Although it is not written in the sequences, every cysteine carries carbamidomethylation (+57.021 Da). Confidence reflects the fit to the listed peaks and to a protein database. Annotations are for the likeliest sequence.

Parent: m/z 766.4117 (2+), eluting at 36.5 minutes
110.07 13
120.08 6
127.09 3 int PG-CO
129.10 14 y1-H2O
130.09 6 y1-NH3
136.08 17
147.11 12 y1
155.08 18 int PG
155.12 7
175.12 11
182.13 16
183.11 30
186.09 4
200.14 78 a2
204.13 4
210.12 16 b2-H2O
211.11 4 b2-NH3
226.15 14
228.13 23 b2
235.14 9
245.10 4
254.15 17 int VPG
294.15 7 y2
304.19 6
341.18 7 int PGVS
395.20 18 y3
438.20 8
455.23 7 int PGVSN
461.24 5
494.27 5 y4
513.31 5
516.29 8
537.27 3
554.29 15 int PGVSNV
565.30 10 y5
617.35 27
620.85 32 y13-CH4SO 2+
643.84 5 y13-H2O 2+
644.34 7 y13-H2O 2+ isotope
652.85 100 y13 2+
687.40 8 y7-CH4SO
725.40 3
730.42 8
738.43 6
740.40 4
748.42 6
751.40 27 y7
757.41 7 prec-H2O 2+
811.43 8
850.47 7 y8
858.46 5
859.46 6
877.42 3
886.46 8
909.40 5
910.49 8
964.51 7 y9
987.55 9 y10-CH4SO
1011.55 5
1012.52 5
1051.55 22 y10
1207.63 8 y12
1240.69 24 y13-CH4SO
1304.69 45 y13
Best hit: QVPGVSNVSVAVTM(+15.99)K, firm
Modified residues: oxidation on M14
Elemental formula: C65H114N18O22S
Monoisotopic mass: 1530.8076 Da
Precursor mass error: +0.8 ppm
Matched intensity: 67%
Cleavages seen: 11 of 14
Residues the ladder does not order: Q1-V2, G4-V5, S9-V10

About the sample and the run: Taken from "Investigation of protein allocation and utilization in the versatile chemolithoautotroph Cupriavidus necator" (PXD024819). Species of origin: Cupriavidus necator H16. Experimental condition: strain: H16 (DSM 428); genome: GCA_000009285.2; material: whole cells; setting: chemostat steady state; medium: minimal medium, ammonium limitation (fructose carbon source); dilution rate: 0.20 per hour. Digestion enzyme: trypsin. The fragmentation method was HCD, and the measurements were made on Q Exactive HF.